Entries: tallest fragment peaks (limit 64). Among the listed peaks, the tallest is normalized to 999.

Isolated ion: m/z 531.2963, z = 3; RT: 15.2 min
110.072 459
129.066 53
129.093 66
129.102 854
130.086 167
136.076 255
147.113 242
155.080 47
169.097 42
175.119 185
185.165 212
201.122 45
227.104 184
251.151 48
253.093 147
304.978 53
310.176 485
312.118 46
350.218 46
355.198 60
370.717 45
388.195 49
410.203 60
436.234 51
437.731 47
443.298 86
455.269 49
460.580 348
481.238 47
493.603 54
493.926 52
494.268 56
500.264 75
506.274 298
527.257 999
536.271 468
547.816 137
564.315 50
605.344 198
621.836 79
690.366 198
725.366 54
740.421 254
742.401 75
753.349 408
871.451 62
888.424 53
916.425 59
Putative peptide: LVHDKKEHVLMSR (confidence 99%)
Modifications: none; Calculated mass: 1590.8664 Da; Precursor error: +0.4 ppm; Bonds covered: 9 of 12; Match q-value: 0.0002; From protein: Peptidase M20 dimerisation domain-containing protein (DPMN_000796, A0A9D4RS62); Residues: 293-305; Precursor neutral mass: 1590.867 Da; Residues the ladder does not order: L10-S12
Marked peaks:
110.072: H immonium
175.119: y1
185.165: a2
350.218: b3
436.234: y7²⁺
460.580: y11³⁺
493.603: y12³⁺
494.268: b8²⁺
506.274: y4
564.315: y9²⁺
605.344: y5
621.836: y10²⁺
690.366: y11²⁺
725.366: y6-NH3
742.401: y6
871.451: y7

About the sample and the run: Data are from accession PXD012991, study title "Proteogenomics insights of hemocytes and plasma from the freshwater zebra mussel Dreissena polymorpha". Sample from Dreissena polymorpha. Enzyme used for proteolysis: trypsin. The peptides were measured on Q Exactive.